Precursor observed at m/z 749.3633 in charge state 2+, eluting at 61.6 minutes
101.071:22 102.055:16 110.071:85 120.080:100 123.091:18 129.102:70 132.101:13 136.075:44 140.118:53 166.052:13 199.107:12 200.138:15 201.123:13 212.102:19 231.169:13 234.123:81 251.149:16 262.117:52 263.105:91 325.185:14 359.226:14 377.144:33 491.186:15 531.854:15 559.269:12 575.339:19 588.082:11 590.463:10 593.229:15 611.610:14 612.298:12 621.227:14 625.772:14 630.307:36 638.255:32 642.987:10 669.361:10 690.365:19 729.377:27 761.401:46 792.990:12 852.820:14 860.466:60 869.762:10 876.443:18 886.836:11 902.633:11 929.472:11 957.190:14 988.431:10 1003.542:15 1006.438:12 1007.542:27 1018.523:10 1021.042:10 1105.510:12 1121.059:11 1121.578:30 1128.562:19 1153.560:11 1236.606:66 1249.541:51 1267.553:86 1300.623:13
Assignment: NFDNFVADKDTVL
How sure: 99%
Not ruled out: none close
Mods: none; Molecular formula: C67H100N16O23; Calculated monoisotopic mass: 1496.7147 Da; Share of listed intensity explained: 46%; Taxon: Bos taurus; Residues the ladder does not order: N1-F2, K9-T11
Matched peaks: {"y1+": 132.10, "y2+": 231.17, "y5+": 575.34, "y6+": 690.37, "y7+": 761.40, "y8+": 860.47, "y9+": 1007.54, "y10+": 1121.58, "y11+": 1236.61, "b2+": 262.12, "b3+": 377.14, "b4+": 491.19, "b5+": 638.26, "b11+": 1267.55, "b5-NH3+": 621.23, "b11-H2O+": 1249.54, "b11-NH3++": 625.77, "a2+": 234.12, "int. TV": 201.12, "imm F": 120.08}

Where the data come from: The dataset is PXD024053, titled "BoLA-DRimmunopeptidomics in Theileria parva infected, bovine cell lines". Taxonomy: Bos taurus. Prep note: protease digestion skipped.